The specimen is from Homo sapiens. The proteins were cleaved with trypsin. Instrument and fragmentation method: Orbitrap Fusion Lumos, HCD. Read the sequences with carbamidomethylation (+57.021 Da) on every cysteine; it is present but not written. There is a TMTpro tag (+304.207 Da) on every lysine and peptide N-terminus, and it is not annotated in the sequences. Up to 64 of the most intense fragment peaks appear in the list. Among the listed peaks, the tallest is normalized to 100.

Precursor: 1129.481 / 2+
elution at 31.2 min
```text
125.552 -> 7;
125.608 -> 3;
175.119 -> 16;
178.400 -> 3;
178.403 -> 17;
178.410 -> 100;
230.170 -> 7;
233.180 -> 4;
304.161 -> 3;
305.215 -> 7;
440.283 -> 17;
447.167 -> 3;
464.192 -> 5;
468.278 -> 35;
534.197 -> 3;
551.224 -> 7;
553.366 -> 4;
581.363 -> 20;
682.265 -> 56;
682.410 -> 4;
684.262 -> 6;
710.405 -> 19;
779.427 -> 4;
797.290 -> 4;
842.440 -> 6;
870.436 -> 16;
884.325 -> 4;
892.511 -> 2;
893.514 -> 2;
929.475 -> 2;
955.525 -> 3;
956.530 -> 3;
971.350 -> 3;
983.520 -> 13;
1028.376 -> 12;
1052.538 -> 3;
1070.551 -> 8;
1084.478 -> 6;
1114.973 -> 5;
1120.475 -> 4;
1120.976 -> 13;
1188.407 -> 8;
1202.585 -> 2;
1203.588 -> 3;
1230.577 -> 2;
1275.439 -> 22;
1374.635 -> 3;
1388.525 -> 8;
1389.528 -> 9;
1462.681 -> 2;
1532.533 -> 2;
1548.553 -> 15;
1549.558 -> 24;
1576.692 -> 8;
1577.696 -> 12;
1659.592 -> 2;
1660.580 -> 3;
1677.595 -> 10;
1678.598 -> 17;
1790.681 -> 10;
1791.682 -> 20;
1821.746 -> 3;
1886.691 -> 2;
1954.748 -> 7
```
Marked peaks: y1+ (175.119); y2+ (304.161); intact tag (305.215); a1+ (440.283); y3-NH3+ (447.167); y3+ (464.192); b1+ (468.278); y4-NH3+ (534.197); y4+ (551.224); a2+ (553.366); b2+ (581.363); y5+ (682.265); a3+ (682.410); b3+ (710.405); y6+ (797.290); a4+ (842.440); b4+ (870.436); y7+ (884.325); a5+ (955.525); a5+ isotope (956.530); y8+ (971.350); b5+ (983.520); y9+ (1028.376); b6-H2O+ (1052.538); b6+ (1070.551); precursor-H2O++ (1120.475); precursor-NH3++ (1120.976); y10+ (1188.407); a7+ (1202.585); a7+ isotope (1203.588); b7+ (1230.577); y11+ (1275.439); b9+ (1374.635); y12+ (1388.525); y12+ isotope (1389.528); y13+ (1548.553); y13+ isotope (1549.558); b11+ (1576.692); b11+ isotope (1577.696); y14-H2O+ (1659.592); y14-NH3+ (1660.580); y14+ (1677.595); y14+ isotope (1678.598); y15+ (1790.681); y15+ isotope (1791.682)
Plausible peptides:
1. YLECISCGSSDMSCER 99%
Molecular formula: C83[13C]7H145N23[15N]2O34S4
Calculated mass: 2256.9444 Da
From protein: Urokinase plasminogen activator surface receptor (PLAUR, Q03405)
Position in protein: 114-129